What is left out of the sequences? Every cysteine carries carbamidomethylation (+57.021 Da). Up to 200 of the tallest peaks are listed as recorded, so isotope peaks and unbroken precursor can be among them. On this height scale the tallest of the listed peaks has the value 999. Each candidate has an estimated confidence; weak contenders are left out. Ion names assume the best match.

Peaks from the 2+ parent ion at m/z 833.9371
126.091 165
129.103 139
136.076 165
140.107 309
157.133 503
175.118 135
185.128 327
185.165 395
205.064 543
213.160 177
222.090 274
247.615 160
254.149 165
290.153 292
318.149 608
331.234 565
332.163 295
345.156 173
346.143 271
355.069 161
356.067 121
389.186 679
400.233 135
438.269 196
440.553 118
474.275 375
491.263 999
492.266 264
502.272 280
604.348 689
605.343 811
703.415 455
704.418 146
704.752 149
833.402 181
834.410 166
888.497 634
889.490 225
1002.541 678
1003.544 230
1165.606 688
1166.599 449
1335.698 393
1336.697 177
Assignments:
129.103 → y1-18
136.076 → immonium Y
157.133 → a2
185.128 → b2
185.165 → int(VL-28)
205.064 → int(M(ox)G)
213.160 → int(VL)
318.149 → int(LM(ox)G)
331.234 → y2
332.163 → b3
345.156 → int(CK(prop))
389.186 → b4
438.269 → b5-64
474.275 → a5
491.263 → y3
492.266 → y3 isotope
502.272 → b5
604.348 → y4
703.415 → y5
704.418 → y5 isotope
888.497 → y7
1002.541 → y8
1003.544 → y8 isotope
1165.606 → y9
1166.599 → y9 isotope
1335.698 → y11
1336.697 → y11 isotope
Potential peptides: {"ALM(ox)GLYNGQVLCK(prop)K": "good, 90%"}
Modifications: oxidation on M3 and propionylation on K13 | Error: +0.8 ppm | Explained intensity: 75% | Cleavages seen: 10 of 13 | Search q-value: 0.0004 | Taxon: Mus musculus | Neutral mass: 1665.860 Da | Order taken from the database: A1-L2, G8-Q9, K13-K14

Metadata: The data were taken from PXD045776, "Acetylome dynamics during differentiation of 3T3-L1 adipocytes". The sample was taken from Mus musculus. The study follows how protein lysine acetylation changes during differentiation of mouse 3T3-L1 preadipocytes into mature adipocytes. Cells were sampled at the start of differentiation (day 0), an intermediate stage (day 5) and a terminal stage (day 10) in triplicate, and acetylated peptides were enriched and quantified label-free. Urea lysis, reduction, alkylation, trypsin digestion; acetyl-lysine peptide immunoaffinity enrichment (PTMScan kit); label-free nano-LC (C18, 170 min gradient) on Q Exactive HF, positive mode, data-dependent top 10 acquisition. Digestion: trypsin. The instrument in this experiment was Q Exactive HF.